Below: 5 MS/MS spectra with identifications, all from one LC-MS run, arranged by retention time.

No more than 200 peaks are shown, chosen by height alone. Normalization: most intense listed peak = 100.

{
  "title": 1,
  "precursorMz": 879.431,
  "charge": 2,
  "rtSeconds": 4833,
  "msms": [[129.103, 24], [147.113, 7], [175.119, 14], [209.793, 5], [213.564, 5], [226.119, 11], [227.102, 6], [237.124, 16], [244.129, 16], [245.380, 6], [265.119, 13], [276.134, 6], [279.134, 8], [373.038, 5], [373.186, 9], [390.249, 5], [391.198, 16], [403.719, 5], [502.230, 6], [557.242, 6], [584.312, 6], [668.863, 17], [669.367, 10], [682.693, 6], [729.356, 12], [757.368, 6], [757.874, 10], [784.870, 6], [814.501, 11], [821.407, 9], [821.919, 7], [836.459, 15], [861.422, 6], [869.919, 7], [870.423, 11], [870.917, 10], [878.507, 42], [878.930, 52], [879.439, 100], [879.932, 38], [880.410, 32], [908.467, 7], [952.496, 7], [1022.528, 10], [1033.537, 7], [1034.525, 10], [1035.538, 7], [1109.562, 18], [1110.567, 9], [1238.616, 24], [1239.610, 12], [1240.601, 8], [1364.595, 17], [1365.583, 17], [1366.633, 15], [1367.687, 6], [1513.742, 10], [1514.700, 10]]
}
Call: DKFQESADVFEASRK via the M+1 peak (almost certain)
Chemical formula: C76H117N21O27
Share of listed intensity explained: 53%
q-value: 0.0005
Organism: Mus musculus
Peaks accounted for: 147.113 -> y(1), 390.249 -> y(3), 836.459 -> y(7), 1022.528 -> y(9), 1109.562 -> y(10), 1238.616 -> y(11), 1366.633 -> y(12), 1513.742 -> y(13), 757.368 -> y(13)^2+, 821.407 -> y(14)^2+, 244.129 -> b(2), 391.198 -> b(3), 129.103 -> y(1)-18, 226.119 -> b(2)-18, 227.102 -> b(2)-17, 373.186 -> b(3)-18, 502.230 -> b(4)-17, 869.919 -> prec-18^2+, 870.423 -> prec-17^2+, 878.930 -> prec^2+, 276.134 -> int. FQ, 757.874 -> y(13)^2+ 13C, 870.917 -> prec-17^2+ 13C, 879.439 -> prec^2+ 13C, 1110.567 -> y(10) 13C, 1239.610 -> y(11) 13C

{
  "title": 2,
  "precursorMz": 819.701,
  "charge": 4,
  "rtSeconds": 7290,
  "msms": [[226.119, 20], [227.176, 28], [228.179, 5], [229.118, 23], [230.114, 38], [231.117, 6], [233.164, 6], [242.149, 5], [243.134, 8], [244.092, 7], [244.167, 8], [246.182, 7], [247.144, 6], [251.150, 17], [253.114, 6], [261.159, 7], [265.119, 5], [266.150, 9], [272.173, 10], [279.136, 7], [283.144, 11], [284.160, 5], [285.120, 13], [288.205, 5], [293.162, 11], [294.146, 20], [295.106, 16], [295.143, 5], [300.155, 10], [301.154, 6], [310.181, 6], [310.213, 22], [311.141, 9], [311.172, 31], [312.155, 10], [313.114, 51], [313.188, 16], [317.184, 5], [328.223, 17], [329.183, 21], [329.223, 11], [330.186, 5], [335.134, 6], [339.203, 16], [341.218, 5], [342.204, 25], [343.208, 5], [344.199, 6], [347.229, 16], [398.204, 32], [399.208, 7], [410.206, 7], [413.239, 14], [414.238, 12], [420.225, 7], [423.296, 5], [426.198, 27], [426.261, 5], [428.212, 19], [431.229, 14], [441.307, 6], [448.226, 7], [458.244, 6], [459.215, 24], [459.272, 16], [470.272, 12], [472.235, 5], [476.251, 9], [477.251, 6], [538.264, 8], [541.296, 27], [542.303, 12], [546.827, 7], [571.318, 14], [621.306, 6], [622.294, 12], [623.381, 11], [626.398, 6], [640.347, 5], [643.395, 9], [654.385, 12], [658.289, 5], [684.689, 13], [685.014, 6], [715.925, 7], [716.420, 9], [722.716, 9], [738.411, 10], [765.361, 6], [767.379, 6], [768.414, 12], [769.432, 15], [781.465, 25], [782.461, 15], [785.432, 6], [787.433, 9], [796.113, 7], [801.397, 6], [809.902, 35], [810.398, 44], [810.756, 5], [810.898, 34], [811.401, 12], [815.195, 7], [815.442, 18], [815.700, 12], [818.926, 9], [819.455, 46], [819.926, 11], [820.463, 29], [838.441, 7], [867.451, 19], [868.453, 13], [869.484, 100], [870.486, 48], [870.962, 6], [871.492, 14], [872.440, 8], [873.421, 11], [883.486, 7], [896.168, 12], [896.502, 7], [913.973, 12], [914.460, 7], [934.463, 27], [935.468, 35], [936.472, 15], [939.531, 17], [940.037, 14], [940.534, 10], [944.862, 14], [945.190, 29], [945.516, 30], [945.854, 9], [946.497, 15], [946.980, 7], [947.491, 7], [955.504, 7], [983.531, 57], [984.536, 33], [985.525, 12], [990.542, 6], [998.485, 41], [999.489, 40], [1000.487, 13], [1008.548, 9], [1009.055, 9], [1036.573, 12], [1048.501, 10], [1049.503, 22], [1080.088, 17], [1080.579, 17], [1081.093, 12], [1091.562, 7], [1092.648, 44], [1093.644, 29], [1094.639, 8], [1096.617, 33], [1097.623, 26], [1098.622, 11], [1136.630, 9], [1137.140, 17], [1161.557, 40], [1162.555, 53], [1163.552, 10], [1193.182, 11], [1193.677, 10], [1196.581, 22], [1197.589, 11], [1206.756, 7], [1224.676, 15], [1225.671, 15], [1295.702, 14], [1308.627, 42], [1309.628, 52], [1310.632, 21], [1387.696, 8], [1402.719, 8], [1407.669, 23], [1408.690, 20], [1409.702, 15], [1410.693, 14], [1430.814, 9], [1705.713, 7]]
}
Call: QGSGLFSNVLISGHGPGVHPQLPLTPLTPTPR via the M+1 peak (highly likely)
Chemical formula: C148H236N42O42
Share of listed intensity explained: 18%
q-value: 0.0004
Organism: Mus musculus
Peaks accounted for: 272.173 -> y(2), 470.272 -> y(4), 571.318 -> y(5), 781.465 -> y(7), 1092.648 -> y(10), 546.827 -> y(10)^2+, 1430.814 -> y(13), 715.925 -> y(13)^2+, 939.531 -> y(18)^2+, 1036.573 -> y(20)^2+, 1080.088 -> y(21)^2+, 1136.630 -> y(22)^2+, 1193.182 -> y(23)^2+, 944.862 -> y(27)^3+, 787.433 -> y(31)^4+, 313.114 -> b(4)-17, 426.198 -> b(5)-17, 872.440 -> b(9)-18, 873.421 -> b(9)-17, 985.525 -> b(10)-18, 767.379 -> b(16)-18^2+, 913.973 -> b(19)-18^2+, 914.460 -> b(19)-17^2+, 815.195 -> prec-17^4+, 716.420 -> y(13)^2+ 13C, 815.442 -> prec-17^4+ 13C, 815.700 -> prec-17^4+ 13C2, 940.037 -> y(18)^2+ 13C, 940.534 -> y(18)^2+ 13C2, 945.190 -> y(27)^3+ 13C, 1093.644 -> y(10) 13C, 1094.639 -> y(10) 13C2, 1137.140 -> y(22)^2+ 13C, 1193.677 -> y(23)^2+ 13C

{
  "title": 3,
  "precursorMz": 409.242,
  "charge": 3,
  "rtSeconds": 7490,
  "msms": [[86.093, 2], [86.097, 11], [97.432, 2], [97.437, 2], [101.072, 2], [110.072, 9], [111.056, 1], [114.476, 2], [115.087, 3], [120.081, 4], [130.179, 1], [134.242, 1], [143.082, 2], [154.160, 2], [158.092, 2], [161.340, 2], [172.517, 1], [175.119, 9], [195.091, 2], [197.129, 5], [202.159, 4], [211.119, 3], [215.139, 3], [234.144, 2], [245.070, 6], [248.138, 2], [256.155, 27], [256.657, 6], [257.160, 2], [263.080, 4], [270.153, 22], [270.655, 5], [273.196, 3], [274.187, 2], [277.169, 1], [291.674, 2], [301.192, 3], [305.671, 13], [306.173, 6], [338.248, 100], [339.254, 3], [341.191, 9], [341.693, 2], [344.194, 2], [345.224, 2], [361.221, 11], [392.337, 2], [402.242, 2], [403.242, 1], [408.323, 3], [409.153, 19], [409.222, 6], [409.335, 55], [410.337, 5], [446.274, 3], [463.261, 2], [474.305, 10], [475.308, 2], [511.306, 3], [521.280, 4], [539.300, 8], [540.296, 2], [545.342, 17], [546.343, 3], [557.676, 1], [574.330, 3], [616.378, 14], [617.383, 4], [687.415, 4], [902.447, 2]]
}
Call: PPRSATAALSVR (highly likely)
Chemical formula: C52H92N18O16
Share of listed intensity explained: 24%
Peaks accounted for: 175.119 -> y(1), 274.187 -> y(2), 361.221 -> y(3), 474.305 -> y(4), 545.342 -> y(5), 616.378 -> y(6), 305.671 -> b(6)^2+, 341.191 -> b(7)^2+, 158.092 -> y(1)-17, 344.194 -> y(3)-17, 86.097 -> imm(L/I), 306.173 -> b(6)^2+ 13C, 341.693 -> b(7)^2+ 13C, 475.308 -> y(4) 13C, 546.343 -> y(5) 13C, 617.383 -> y(6) 13C

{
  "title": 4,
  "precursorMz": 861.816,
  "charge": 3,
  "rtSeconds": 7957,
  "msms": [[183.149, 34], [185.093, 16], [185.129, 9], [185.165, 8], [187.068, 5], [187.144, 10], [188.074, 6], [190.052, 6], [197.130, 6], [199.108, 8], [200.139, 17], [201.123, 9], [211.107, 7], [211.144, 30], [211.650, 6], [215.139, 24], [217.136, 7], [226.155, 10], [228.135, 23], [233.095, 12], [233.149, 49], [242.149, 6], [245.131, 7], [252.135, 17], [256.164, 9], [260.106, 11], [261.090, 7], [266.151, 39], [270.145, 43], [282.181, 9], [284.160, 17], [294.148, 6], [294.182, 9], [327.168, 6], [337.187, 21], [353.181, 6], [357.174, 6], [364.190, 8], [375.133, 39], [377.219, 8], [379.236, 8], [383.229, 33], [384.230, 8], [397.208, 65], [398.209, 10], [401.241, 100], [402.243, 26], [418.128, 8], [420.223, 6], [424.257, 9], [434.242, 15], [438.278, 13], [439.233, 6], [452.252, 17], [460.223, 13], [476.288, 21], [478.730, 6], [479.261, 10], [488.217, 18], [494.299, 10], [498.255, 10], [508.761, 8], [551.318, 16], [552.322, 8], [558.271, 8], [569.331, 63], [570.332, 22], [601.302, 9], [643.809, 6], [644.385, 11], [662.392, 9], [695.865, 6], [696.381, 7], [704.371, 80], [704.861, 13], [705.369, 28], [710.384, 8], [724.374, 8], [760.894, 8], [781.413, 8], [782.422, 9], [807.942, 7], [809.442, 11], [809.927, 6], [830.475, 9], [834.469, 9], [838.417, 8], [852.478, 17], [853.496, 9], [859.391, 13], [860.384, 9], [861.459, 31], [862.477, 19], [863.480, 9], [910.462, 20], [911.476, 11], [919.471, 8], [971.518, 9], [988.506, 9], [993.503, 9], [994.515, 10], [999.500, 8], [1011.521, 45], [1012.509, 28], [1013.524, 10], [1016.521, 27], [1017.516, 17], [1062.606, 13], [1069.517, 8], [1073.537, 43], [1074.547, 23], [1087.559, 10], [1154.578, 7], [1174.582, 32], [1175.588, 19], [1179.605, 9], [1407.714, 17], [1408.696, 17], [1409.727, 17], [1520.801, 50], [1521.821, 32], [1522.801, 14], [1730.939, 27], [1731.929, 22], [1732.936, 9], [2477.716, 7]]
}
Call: KPSPTQAAETPALDLPLPSVPAPATL via the M+1 peak (almost certain)
Chemical formula: C117H192N28O37
Share of listed intensity explained: 48%
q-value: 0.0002
Organism: Mus musculus
Peaks accounted for: 233.149 -> y(2), 401.241 -> y(4), 569.331 -> y(6), 852.478 -> y(9), 1062.606 -> y(11), 226.155 -> b(2), 710.384 -> b(7), 781.413 -> b(8), 910.462 -> b(9), 1011.521 -> b(10), 1179.605 -> b(12), 1407.714 -> b(14), 704.371 -> b(14)^2+, 1520.801 -> b(15), 760.894 -> b(15)^2+, 809.442 -> b(16)^2+, 1730.939 -> b(17), 215.139 -> y(2)-18, 383.229 -> y(4)-18, 551.318 -> y(6)-18, 834.469 -> y(9)-18, 993.503 -> b(10)-18, 252.135 -> int. TPA-18, 266.151 -> int. PAP, 270.145 -> int. TPA, 282.181 -> int. PAL, 284.160 -> int. PSV, 327.168 -> int. PTQ, 337.187 -> int. PAPA, 397.208 -> int. PALD, 452.252 -> int. PSVPA, 494.299 -> int. PLPSV, 384.230 -> y(4)-18 13C, 398.209 -> int. PALD 13C, 402.243 -> y(4) 13C, 552.322 -> y(6)-18 13C, 570.332 -> y(6) 13C, 782.422 -> b(8) 13C, 994.515 -> b(10)-18 13C, 1731.929 -> b(17) 13C, 1732.936 -> b(17) 13C2

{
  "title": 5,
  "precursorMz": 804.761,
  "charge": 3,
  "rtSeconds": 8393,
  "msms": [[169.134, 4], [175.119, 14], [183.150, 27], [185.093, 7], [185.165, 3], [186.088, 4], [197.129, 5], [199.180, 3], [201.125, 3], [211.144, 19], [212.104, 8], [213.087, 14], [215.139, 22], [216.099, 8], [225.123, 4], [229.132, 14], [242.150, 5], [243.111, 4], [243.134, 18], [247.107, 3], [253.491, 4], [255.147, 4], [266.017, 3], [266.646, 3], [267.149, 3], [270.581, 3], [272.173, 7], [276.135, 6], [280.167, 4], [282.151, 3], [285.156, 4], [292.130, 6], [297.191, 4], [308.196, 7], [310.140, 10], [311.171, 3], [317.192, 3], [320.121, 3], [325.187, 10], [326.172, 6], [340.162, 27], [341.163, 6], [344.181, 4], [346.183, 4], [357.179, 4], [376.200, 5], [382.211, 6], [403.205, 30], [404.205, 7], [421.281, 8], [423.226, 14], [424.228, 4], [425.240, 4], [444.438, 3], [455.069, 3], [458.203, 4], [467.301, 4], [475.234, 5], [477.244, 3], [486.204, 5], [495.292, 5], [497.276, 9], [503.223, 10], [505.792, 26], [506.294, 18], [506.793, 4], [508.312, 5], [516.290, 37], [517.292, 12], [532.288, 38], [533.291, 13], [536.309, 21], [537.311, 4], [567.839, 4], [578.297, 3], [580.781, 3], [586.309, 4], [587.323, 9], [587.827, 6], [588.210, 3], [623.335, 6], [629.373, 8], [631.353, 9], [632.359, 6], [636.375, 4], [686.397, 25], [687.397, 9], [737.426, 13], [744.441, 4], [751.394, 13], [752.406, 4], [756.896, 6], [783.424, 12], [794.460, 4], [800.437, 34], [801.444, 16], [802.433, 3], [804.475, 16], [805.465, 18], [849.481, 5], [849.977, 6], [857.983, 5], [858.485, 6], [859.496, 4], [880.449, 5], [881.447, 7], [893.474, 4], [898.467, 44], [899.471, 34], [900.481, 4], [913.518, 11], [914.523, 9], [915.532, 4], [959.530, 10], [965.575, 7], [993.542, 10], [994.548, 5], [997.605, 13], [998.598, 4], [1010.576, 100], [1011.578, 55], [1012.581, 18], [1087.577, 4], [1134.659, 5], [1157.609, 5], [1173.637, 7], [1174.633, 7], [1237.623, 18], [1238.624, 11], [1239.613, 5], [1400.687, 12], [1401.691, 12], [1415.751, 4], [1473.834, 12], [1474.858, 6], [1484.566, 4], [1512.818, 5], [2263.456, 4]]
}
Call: DPPLLSQFPGGQYPLNGILGGNR via the M+2 peak (almost certain)
Chemical formula: C109H168N30O32
Share of listed intensity explained: 67%
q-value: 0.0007
Organism: Mus musculus
Peaks accounted for: 175.119 -> y(1), 346.183 -> y(3), 403.205 -> y(4), 516.290 -> y(5), 629.373 -> y(6), 686.397 -> y(7), 800.437 -> y(8), 913.518 -> y(9), 1010.576 -> y(10), 505.792 -> y(10)^2+, 1173.637 -> y(11), 587.323 -> y(11)^2+, 1415.751 -> y(14), 756.896 -> y(15)^2+, 213.087 -> b(2), 310.140 -> b(3), 423.226 -> b(4), 536.309 -> b(5), 623.335 -> b(6), 751.394 -> b(7), 898.467 -> b(8), 1237.623 -> b(12), 1400.687 -> b(13), 993.542 -> y(10)-17, 497.276 -> y(10)-17^2+, 292.130 -> b(3)-18, 880.449 -> b(8)-18, 881.447 -> b(8)-17, 185.093 -> a(2), 508.312 -> a(5), 183.150 -> int. PL-28, 186.088 -> int. GQ, 201.125 -> int. LS, 211.144 -> int. PL, 212.104 -> int. PGG, 216.099 -> int. SQ, 243.111 -> int. GGQ, 276.135 -> int. QF, 285.156 -> int. LNG, 308.196 -> int. PPL, 325.187 -> int. PLN, 340.162 -> int. PGGQ, 382.211 -> int. PLNG, 421.281 -> int. PPLL, 495.292 -> int. PLNGI, 503.223 -> int. PGGQY, 636.375 -> int. PPLLSQ, 341.163 -> int. PGGQ 13C, 404.205 -> y(4) 13C, 424.228 -> b(4) 13C, 506.294 -> y(10)^2+ 13C, 506.793 -> y(10)^2+ 13C2, 517.292 -> y(5) 13C, 537.311 -> b(5) 13C, 587.827 -> y(11)^2+ 13C, 687.397 -> y(7) 13C, 801.444 -> y(8) 13C, 899.471 -> b(8) 13C, 900.481 -> b(8) 13C2, 914.523 -> y(9) 13C, 915.532 -> y(9) 13C2, 994.548 -> y(10)-17 13C, 1011.578 -> y(10) 13C, 1012.581 -> y(10) 13C2, 1174.633 -> y(11) 13C, 1238.624 -> b(12) 13C, 1401.691 -> b(13) 13C

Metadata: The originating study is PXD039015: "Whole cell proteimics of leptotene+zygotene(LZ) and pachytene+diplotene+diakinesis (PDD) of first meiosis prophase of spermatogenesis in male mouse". The sample originates from Mus musculus. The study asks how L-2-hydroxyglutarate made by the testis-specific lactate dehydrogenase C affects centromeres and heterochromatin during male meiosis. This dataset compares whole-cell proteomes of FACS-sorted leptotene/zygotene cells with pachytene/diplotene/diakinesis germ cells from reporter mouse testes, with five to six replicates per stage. Proteins were cut into peptides with trypsin. Recorded with HCD fragmentation (instrument: Q Exactive Plus).